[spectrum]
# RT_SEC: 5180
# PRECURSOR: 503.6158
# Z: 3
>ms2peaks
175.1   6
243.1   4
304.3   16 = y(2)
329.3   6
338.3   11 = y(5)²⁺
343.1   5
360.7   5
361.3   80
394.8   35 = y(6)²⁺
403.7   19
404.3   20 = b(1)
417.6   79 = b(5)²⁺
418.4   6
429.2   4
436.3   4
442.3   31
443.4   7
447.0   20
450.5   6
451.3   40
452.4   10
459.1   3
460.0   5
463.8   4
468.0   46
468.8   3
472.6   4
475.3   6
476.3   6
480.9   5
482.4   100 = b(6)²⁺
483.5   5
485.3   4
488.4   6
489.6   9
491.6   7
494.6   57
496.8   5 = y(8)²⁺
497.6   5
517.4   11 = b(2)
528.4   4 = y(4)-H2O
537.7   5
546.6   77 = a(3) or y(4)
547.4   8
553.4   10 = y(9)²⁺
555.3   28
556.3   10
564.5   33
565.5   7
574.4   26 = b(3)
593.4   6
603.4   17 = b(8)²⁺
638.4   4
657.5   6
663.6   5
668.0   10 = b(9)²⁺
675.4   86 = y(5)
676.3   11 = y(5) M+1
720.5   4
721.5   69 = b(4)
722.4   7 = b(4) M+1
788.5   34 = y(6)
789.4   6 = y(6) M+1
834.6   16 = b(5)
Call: [TMTpro]-VLGM[Oxidation]IEEIER - very high
Modifications: a TMTpro tag on the N-terminus and oxidation on M4
Molecular formula: C59[13C]7H114N14[15N]2O21S
Theoretical neutral mass: 1507.8241 Da
Cleavages seen: 8 of 9
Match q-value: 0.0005
Neutral mass: 1507.826 Da

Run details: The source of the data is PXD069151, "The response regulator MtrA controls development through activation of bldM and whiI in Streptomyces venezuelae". organism=Streptomyces venezuelae. Sample conditions: strain: NRRL B-65442; material: mycelium from agar colonies; time: 5 days; mixed channels: wild type and mtrA deletion, each on MYM agar and R2YE agar; genome: NZ_CP018074.1. The sample was digested using trypsin. Fragmentation by CID; spectra measured on Orbitrap Eclipse. Low-resolution MS/MS; allow 0.5 m/z on fragment masses.